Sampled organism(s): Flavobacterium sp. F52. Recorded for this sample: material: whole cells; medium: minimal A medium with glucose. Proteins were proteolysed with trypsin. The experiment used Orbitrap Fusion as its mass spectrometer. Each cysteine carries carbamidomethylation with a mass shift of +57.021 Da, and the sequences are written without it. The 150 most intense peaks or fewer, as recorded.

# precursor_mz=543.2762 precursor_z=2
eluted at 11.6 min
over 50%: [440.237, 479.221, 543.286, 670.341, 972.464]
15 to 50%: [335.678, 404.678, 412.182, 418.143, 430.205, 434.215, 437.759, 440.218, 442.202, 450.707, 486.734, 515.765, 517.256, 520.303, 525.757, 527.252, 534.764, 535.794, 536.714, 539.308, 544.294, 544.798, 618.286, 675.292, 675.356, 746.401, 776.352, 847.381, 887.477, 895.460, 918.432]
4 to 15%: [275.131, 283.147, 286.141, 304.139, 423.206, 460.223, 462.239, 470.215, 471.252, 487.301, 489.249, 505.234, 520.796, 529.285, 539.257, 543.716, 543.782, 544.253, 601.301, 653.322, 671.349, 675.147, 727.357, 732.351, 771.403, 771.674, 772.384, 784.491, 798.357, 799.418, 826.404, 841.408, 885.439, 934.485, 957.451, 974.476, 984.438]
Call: ISNTMVHQR, 99%
Modified residues: none
Theoretical neutral mass: 1084.5448 Da
Precursor mass error: -6.4 ppm
Share of listed intensity explained: 28%
Cleavages seen: 6 of 8
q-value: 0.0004
Neutral mass: 1084.538 Da
Order not fixed by the main ion series: H7-R9
Peak labels: y(5)++ 335.678; y(3)-NH3 423.206; y(7)-H2O++ 434.215; y(3) 440.237; y(8)++ 486.734; precursor-NH3++ 534.764; y(4) 539.308; y(5)-NH3 653.322; y(5) 670.341; y(5) 13C 671.349; y(6) 771.403; y(7) 885.439; y(8) 972.464